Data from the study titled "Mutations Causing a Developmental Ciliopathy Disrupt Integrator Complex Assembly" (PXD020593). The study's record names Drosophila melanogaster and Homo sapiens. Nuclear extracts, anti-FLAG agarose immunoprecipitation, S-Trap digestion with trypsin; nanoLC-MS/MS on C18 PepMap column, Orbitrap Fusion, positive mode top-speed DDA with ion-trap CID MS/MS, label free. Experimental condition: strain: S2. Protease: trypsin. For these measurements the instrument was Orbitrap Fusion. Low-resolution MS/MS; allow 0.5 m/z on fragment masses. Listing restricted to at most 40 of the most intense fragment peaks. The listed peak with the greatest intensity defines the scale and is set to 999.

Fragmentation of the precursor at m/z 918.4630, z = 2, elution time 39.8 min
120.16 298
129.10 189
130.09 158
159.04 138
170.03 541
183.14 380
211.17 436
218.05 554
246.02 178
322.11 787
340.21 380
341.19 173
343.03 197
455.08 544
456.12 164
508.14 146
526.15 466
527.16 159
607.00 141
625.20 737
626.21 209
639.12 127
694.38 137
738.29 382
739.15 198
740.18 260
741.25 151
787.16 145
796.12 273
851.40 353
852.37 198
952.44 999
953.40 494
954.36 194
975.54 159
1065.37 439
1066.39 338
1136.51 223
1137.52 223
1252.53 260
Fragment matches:
120.16: imm F
218.05: a2
246.02: b2
322.11: y2
343.03: b3
456.12: b4
625.20: y5
626.21: y5 isotope
738.29: y6
739.15: y6 isotope
796.12: y14++
851.40: y7
852.37: y7 isotope
952.44: y8
953.40: y8 isotope
1065.37: y9
1066.39: y9 isotope
1136.51: y10
Putative peptide: NMPLEDAITLISTDFR - 99%
Modifications: none | Elemental formula: C80H130N20O27S | Calculated monoisotopic mass: 1834.9135 Da | Precursor mass error: -1.1 ppm | Explained intensity: 56% | Bond coverage: 10 of 15 | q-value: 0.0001 | From protein: HL05936p (Neos, Q7KLX0) | Species: Drosophila melanogaster | Measured neutral mass: 1834.911 Da